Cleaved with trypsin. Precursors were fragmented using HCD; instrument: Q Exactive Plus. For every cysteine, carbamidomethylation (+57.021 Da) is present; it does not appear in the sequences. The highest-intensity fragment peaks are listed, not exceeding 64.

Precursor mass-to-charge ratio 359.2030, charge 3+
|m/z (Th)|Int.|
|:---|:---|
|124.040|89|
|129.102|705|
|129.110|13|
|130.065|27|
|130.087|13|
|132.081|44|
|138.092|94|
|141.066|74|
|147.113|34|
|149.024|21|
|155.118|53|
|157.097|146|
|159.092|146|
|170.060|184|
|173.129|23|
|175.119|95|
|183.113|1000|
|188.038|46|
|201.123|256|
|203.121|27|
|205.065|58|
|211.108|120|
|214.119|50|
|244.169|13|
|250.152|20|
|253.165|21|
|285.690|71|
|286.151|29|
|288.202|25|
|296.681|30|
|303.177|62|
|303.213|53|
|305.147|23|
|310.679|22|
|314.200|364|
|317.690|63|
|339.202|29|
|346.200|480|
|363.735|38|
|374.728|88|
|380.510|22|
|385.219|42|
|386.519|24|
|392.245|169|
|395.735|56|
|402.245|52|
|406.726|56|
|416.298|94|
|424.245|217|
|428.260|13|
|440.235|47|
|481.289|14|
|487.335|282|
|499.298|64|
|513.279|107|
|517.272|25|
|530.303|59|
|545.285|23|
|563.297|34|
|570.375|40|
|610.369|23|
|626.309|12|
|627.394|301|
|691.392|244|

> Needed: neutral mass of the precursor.
Multiplying (m/z − 1.00728) by 3 gives a neutral mass of 1074.587 Da.

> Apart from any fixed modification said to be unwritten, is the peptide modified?
Yes, specifically oxidation on M6.

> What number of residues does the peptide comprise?
It contains 10 residues.

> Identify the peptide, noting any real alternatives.
EVGVGM[Oxidation]ALRK [near certain, 99%]

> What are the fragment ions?
129.102 y1-H2O+, 130.087 y1-NH3+, 147.113 y1+, 201.123 a2+, 211.108 b2-H2O+, 214.119 int GVG, 244.169 y4++, 285.690 y5-CH4SO++, 303.213 y2+, 314.200 y6-CH4SO++, 317.690 y5++, 346.200 y6++, 363.735 y7-CH4SO++, 392.245 y8-CH4SO++, 395.735 y7++, 416.298 y3+, 424.245 y8++, 487.335 y4+, 570.375 y5-CH4SO+, 627.394 y6-CH4SO+, 691.392 y6+

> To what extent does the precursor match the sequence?
The calculated value is m/z 359.2025, and the resulting error is +1.5 ppm.

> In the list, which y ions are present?
y1, y2, y3, y4, y5, y6, y7 and y8.

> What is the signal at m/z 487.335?
mz=487.335; ion=y4+; description=the last 4 residues (ALRK), charge 1+